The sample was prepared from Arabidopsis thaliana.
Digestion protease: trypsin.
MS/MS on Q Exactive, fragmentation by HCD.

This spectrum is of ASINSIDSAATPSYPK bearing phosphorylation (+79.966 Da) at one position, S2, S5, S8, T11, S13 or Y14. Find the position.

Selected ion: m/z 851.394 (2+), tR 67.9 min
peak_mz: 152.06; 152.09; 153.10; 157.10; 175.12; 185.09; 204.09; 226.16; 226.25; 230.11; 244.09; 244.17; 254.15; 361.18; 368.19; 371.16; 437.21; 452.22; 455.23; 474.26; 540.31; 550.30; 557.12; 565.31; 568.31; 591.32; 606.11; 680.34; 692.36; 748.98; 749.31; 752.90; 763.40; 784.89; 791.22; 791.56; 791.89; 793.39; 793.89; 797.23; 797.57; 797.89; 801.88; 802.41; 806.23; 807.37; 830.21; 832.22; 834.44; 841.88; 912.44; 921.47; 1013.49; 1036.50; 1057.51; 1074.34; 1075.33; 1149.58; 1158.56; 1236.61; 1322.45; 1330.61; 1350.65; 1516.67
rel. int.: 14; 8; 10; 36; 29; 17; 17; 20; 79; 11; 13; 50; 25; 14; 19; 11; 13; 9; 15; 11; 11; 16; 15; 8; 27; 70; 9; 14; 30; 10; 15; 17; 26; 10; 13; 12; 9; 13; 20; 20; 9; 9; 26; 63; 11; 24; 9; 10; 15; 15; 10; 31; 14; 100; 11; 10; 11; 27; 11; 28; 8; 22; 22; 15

It is on S2, making the peptide AS(+79.97)INSIDSAATPSYPK. Fits S2, not S5: y12 at 1236.61 and y13 at 1350.65. Ion(s) y9 at 921.47, y10 at 1036.50 and y12 at 1236.61: match for S2, no match for S8. y6 at 692.36, y9 at 921.47 and y10 at 1036.50 can be explained by S2 but not by T11.

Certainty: 99%
Marked peaks:
ion	m/z
y2	244.17
y5	591.32
y6	692.36
y7	763.40
y8	834.44
y9	921.47
y10	1036.50
y11	1149.58
y12	1236.61
y13	1350.65
y2-H2O	226.16
y15-NH3^2	807.37
b3-H3PO4	254.15
b4-H3PO4	368.19
b5-H3PO4	455.23
b6-H3PO4	568.31
b10-H3PO4	912.44
b11-H3PO4	1013.49
prec-H3PO4^2	802.41
internal-PS-CO	157.10
internal-PS	185.09
internal-SAA	230.11